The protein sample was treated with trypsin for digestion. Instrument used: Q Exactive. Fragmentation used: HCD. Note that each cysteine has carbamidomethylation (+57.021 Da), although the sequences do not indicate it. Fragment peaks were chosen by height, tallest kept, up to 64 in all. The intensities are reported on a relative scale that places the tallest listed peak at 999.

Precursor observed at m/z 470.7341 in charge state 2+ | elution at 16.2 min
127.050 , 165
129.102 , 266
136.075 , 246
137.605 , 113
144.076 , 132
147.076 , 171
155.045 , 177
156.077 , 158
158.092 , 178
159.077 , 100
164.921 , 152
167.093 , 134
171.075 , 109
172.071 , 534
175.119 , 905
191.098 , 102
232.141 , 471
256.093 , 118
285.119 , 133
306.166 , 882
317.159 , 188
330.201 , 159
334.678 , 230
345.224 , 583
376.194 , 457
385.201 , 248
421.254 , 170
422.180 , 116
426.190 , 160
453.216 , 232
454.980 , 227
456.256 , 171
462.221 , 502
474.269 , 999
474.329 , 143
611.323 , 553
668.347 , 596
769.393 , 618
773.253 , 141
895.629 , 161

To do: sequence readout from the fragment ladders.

Precursor: m/z 470.7341; charge: 2+; neutral mass: 939.454 Da.

y series, read from the C-terminus, starting from water plus a proton (19.018):
y1 175.119: +156.101 = R
y2 232.141: +57.022 = G
y3 345.224: +113.083 = L/I
y4 474.269: +129.045 = E
y5 611.323: +137.054 = H
y6 668.347: +57.024 = G
y7 769.393: +101.046 = T
The gap from the last y ion to the whole peptide (MH+) is 171.07, which corresponds to tentatively G + N, order unknown

That gives [171.07 Da]TGHELGR; these steps do not settle the rest. L is written for L/I.

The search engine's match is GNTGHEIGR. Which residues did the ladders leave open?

GN accounts for the 171.07 gap (calc. 171.064).
Calculated mass 939.452 Da; observed 939.454 Da.

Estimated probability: 99%
Ions assigned:
144.08: a2
155.05: b2-NH3
158.09: y1-NH3
159.08: internal TG
172.07: b2
175.12: y1
232.14: y2
256.09: b3-NH3
306.17: y5²⁺
334.68: y6²⁺
345.22: y3
376.19: y7-H2O²⁺
385.20: y7²⁺
456.26: y4-H2O
462.22: parent-NH3²⁺
474.27: y4
611.32: y5
668.35: y6
769.39: y7